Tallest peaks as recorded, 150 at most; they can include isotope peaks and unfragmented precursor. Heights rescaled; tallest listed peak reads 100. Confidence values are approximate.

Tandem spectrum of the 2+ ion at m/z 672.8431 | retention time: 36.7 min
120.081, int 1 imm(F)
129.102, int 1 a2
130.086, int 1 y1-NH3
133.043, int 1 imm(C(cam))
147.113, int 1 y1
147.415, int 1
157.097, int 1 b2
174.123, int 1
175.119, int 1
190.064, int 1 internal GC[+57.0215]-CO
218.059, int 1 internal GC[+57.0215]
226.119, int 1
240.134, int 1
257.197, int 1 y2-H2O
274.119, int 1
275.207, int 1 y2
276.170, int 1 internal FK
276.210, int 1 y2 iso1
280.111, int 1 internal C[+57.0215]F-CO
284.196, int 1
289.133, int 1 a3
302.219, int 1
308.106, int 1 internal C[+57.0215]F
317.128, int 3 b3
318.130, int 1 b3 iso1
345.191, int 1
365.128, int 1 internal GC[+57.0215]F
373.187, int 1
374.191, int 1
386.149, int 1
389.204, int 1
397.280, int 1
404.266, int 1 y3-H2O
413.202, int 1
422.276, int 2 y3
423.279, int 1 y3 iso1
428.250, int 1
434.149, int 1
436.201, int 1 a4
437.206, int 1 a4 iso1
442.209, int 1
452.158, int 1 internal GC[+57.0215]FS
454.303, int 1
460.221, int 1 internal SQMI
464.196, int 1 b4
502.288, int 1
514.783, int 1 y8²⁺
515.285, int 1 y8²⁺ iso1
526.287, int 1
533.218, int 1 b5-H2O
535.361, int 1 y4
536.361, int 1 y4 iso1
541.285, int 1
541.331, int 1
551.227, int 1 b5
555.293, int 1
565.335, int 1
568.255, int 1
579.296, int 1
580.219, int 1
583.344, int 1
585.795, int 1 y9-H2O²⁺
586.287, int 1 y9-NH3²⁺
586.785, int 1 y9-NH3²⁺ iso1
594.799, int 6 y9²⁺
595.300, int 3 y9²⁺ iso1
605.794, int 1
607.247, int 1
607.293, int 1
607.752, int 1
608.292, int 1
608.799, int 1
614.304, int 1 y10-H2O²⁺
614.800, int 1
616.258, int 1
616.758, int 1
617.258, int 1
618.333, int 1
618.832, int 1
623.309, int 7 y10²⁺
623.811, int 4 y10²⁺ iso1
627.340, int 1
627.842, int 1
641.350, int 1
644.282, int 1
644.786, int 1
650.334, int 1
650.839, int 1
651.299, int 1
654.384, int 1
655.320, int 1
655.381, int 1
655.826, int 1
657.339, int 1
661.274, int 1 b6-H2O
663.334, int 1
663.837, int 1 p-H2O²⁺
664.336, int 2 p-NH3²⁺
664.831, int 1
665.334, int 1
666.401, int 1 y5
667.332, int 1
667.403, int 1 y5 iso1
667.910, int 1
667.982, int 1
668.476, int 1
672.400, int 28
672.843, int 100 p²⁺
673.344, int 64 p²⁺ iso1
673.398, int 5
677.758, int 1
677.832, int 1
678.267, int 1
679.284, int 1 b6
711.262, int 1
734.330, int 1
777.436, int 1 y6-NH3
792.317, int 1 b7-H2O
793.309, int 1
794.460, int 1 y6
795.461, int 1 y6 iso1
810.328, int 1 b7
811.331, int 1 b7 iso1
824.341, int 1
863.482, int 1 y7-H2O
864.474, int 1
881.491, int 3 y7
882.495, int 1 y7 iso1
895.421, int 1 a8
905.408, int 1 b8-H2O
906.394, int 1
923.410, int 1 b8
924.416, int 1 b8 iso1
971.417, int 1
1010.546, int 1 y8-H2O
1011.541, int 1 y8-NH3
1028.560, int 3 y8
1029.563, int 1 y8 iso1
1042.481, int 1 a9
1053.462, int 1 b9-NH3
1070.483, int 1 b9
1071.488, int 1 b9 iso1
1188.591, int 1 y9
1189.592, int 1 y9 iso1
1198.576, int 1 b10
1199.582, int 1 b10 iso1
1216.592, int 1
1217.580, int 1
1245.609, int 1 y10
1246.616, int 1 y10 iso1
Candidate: VGC[+57.0215]FSQMIFKK (firm, 99%)
PTMs: carbamidomethylation on C3
Intensity explained: 83%
Cleavages seen: 10 of 10
Measured neutral mass: 1343.672 Da

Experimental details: Experimental condition: run type: standard. Precursor fragmentation: HCD. No biological sample was used; the peptides were synthesised.